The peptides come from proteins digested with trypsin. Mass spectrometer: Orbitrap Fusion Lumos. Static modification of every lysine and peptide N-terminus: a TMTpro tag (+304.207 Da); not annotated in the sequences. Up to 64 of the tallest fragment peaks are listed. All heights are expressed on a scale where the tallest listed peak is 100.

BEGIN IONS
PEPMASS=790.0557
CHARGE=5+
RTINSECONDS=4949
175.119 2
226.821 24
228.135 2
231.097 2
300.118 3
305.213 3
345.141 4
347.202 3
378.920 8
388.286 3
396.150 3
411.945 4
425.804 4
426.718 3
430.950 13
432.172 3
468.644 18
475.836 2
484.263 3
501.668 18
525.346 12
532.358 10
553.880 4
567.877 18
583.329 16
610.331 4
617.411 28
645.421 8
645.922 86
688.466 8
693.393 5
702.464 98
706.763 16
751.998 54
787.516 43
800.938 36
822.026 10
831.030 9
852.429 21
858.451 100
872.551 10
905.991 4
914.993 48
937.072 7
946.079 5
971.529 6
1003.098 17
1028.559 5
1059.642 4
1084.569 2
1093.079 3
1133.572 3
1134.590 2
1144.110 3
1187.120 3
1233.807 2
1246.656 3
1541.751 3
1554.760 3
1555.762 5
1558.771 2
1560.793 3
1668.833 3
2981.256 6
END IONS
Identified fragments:
858.451 y14++
702.464 b8++
645.922 b7++
751.998 b9++
914.993 y15++
787.516 b10++
800.938 y13++
617.411 b6++
852.429 y8
567.877 b5++
1003.098 b14++
583.329 y5
822.026 b11-H2O++
532.358 b4++
872.551 b12-H2O++
831.030 b11++
937.072 b13-H2O++
971.529 y16++
946.079 b13++
1028.559 y17++
693.393 y10++
610.331 y15+++
905.991 y15-H2O++
425.804 b2++
1059.642 b15++
345.141 TEN internal
426.718 y8++
305.213 tag ion
432.172 STEN internal
347.202 y3
1093.079 y18++
484.263 y4
1187.120 y20++
228.135 NL internal
231.097 TE internal
1084.569 y18-NH3++
1233.807 b6
175.119 y1
1134.590 y19-H2O++
Matches:
- LKVNAVGLVASTENLIN(+0.98)GSATKPGDVHTAR (confidence 98%)
Calculated monoisotopic mass: 3945.2469 Da
Precursor error: -1.2 ppm
Cleavages seen: 21 of 29
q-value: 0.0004
Protein match: Probable cytosol aminopeptidase (pepA, Q6MH10)
Stretches of unproven order: L1-K2, V3-N4, G18-A20, T21-K22, P23-D25, T28-A29